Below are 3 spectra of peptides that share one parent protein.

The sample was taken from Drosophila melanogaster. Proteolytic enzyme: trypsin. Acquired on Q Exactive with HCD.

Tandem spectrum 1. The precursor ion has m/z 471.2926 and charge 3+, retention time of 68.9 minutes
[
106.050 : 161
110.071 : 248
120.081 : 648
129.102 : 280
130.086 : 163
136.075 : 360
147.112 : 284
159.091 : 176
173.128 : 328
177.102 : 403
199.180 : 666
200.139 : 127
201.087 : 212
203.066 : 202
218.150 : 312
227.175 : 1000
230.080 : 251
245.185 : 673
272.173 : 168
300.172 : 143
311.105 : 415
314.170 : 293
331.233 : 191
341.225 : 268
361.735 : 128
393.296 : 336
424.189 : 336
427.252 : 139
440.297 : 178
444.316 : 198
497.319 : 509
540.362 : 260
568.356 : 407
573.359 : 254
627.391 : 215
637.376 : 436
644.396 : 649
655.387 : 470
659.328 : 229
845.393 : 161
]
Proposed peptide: RAIVGASLAEILAK
Posterior probability: 99%
Assignments: {"147.11": "y1", "218.15": "y2", "331.23": "y3", "444.32": "y4", "573.36": "y5", "644.40": "y6", "341.23": "b3", "440.30": "b4", "497.32": "b5", "568.36": "b6", "655.39": "b7", "129.10": "y1-18", "130.09": "y1-17", "200.14": "y2-18", "637.38": "b7-18", "540.36": "a6", "627.39": "a7", "314.17": "internal LAE", "427.25": "internal LAEI"}

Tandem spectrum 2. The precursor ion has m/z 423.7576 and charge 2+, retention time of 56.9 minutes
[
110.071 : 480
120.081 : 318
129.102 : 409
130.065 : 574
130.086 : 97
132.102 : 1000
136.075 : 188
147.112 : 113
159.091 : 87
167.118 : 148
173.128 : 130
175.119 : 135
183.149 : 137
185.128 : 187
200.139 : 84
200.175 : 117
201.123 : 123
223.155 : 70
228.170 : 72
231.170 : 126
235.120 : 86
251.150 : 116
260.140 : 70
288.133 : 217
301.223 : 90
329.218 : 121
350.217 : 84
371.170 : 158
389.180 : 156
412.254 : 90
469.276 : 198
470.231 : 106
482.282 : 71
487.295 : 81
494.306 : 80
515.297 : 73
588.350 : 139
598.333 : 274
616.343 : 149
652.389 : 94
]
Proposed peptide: KVTWTVL
Posterior probability: 98%
Assignments: {"132.10": "y1", "231.17": "y2", "228.17": "b2", "329.22": "b3", "515.30": "b4", "616.34": "b5", "598.33": "b5-18", "200.18": "a2", "301.22": "a3", "588.35": "a5", "371.17": "internal TWT-18", "389.18": "internal TWT", "159.09": "imm W"}

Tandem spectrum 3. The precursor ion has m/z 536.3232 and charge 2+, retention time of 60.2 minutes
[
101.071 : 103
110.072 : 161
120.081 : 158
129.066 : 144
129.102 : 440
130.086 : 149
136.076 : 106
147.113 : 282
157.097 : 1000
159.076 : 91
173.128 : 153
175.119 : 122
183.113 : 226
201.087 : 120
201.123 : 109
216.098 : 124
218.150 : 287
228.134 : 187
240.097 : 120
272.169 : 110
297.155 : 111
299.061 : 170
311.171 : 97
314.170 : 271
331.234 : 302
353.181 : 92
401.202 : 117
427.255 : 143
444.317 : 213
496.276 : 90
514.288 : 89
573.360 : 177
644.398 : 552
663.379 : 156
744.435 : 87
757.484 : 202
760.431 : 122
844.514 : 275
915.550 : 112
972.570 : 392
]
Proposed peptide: VGASLAEILAK
Posterior probability: 99%
Assignments: {"147.11": "y1", "218.15": "y2", "331.23": "y3", "444.32": "y4", "573.36": "y5", "644.40": "y6", "757.48": "y7", "844.51": "y8", "915.55": "y9", "972.57": "y10", "157.10": "b2", "228.13": "b3", "130.09": "y1-17", "201.12": "y2-17", "297.16": "b4-18", "129.10": "a2", "101.07": "internal GA-28", "129.07": "internal GA", "159.08": "internal AS", "201.09": "internal AE", "216.10": "internal GAS", "314.17": "internal LAE", "401.20": "internal SLAE", "427.26": "internal LAEI"}

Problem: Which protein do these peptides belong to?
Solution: Large ribosomal subunit protein eL24 (RpL24, Q9VJY6).

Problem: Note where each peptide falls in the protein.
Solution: KVTWTVL (48-54), RAIVGASLAEILAK (80-93), VGASLAEILAK (83-93).

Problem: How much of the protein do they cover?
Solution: Coverage 14% (21/155 residues).